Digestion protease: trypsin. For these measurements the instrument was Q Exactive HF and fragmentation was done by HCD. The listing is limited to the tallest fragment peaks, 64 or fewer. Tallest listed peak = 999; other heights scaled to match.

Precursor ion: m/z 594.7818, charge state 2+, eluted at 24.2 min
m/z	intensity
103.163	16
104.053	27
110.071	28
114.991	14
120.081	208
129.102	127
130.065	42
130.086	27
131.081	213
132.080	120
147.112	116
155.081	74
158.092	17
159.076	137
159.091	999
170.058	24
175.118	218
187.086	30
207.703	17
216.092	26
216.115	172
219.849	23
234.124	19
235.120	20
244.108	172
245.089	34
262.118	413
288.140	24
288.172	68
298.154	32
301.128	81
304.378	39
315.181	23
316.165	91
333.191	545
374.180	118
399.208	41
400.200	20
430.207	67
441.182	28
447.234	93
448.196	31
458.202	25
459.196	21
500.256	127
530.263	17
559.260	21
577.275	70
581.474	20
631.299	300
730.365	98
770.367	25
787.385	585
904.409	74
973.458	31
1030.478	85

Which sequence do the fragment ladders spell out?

Charge 2+ and m/z 594.7818 put the neutral mass of the precursor at 1187.549 Da.

The y ions, taken from the C-terminus, build up from water plus a proton (19.018):
y1 175.118: +156.100 = R
y3 399.208: +224.090 = a mass that would fit H + S
y4 500.256: +101.048 = T
y5 631.299: +131.043 = M
y6 730.365: +99.066 = V
y7 787.385: +57.020 = G
y8 973.458: +186.073 = W
y9 1030.478: +57.020 = G
Subtract the last y ion from the whole peptide (MH+): 158.08 = a mass that would fit A + S, or G + T

b ions in order from the N-terminus, measured from a proton (1.007):
b2 159.076: +158.069 = a mass that would fit A + S, or G + T
b 459.196: +300.120 = a mass that would fit H + Y, or N + W

Putting the steps together: [158.069]GWGVMT[224.090]R. This is not a full sequence.

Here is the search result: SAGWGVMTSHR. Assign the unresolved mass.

- SA: calculated 158.069, observed 158.069
- SH: calculated 224.091, observed 224.090
Total: 1187.551 Da calculated, 1187.549 Da from the precursor.

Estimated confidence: 0.99
Ions assigned:
- imm M, 104.053
- imm H, 110.071
- a2, 131.081
- y1-NH3, 158.092
- b2, 159.076
- imm W, 159.091
- y1, 175.118
- internal GW, 244.108
- internal GWG, 301.128
- y3, 399.208
- b5-H2O, 441.182
- b5, 459.196
- y4, 500.256
- y5, 631.299
- y6, 730.365
- y7, 787.385
- y8, 973.458
- y9, 1030.478